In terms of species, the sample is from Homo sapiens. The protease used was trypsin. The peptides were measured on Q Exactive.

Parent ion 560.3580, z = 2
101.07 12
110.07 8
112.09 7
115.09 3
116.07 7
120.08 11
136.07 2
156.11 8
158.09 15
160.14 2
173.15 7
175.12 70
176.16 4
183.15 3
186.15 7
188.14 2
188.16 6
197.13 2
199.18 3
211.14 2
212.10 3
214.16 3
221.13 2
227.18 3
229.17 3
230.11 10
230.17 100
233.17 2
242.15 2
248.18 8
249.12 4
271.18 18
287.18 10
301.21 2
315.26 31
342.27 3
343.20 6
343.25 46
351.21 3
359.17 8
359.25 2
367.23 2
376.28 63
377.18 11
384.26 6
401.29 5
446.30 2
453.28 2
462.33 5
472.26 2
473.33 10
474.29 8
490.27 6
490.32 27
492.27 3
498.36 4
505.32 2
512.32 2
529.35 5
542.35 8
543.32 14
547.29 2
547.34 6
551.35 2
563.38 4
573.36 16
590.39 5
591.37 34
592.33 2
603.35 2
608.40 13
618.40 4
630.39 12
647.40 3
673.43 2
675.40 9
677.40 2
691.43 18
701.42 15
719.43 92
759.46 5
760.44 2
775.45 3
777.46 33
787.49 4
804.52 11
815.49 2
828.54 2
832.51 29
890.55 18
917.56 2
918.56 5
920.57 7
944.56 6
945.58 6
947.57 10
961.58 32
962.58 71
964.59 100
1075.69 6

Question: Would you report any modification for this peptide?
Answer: Yes, namely a TMT 6/10/11-plex tag on the N-terminus.

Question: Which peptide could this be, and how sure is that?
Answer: (+229.16)-LFTQILR
Estimated probability: 0.99

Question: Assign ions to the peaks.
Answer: 230.17 (cleaved tag), 719.43 (b4), 175.12 (y1), 343.25 (b1), 591.37 (b3), 777.46 (y6), 315.26 (a1), 832.51 (b5), 490.32 (b2), 271.18 (y2-17), 691.43 (a4), 573.36 (b3-18), 158.09 (y1-17), 701.42 (b4-18), 630.39 (y5), 101.07 (immonium Q), 120.08 (immonium F), 377.18 (int(FTQ)), 804.52 (a5), 230.11 (int(TQ)), 359.17 (int(FTQ-18)), 112.09 (immonium R-17), 384.26 (y3-17), 490.27 (int(FTQI)), 343.20 (int(TQI)), 462.33 (a2), 759.46 (y6-18), 401.29 (y3), 529.35 (y4), 563.38 (a3), 249.12 (int(FT)), 214.16 (int(QI-28)), 227.18 (int(IL)), 199.18 (int(IL-28)), 212.10 (int(TQ-18)), 760.44 (y6-17), 242.15 (int(QI)), 512.32 (y4-17), 551.35 (parent-18^2), 815.49 (b5-17), 221.13 (int(FT-28))

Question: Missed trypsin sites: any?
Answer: No.